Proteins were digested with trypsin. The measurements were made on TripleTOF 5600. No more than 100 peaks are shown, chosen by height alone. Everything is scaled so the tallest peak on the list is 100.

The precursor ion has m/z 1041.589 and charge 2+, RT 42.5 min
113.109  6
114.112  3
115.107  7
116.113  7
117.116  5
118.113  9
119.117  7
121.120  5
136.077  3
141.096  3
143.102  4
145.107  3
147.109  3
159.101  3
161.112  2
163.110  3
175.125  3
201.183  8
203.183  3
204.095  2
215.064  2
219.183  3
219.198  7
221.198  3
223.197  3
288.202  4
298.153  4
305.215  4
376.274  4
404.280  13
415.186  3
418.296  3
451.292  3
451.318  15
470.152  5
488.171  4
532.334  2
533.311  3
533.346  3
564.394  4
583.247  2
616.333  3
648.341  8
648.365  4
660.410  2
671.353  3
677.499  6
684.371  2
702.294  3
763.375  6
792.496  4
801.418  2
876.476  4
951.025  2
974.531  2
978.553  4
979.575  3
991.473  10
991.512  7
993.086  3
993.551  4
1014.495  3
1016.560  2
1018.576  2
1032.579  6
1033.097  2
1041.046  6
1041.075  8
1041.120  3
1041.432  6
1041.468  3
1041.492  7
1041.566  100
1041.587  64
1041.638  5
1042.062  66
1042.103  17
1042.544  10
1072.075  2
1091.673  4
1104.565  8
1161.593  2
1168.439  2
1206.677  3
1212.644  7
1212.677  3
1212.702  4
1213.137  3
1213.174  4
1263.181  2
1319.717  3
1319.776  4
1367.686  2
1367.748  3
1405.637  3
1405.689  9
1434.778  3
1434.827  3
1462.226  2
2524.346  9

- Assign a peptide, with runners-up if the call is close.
  [+304.2054]-VEDDLDIGEDLLK[+304.2054] (99%)

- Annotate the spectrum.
  113.109 reporter | 114.112 reporter | 115.107 reporter | 116.113 reporter | 117.116 reporter | 118.113 reporter | 119.117 reporter | 121.120 reporter | 404.280 b1 | 451.318 y1 | 564.394 y2 | 648.341 b3 | 677.499 y3 | 763.375 b4 | 792.496 y4 | 876.476 b5 | 991.473 b6 | 1032.579 p-H2O^2 | 1041.566 p^2 | 1042.062 p^2 M+1 | 1091.673 y7 | 1104.565 b7 | 1161.593 b8 | 1206.677 y8 | 1319.776 y9 | 1405.689 b10 | 1434.778 y10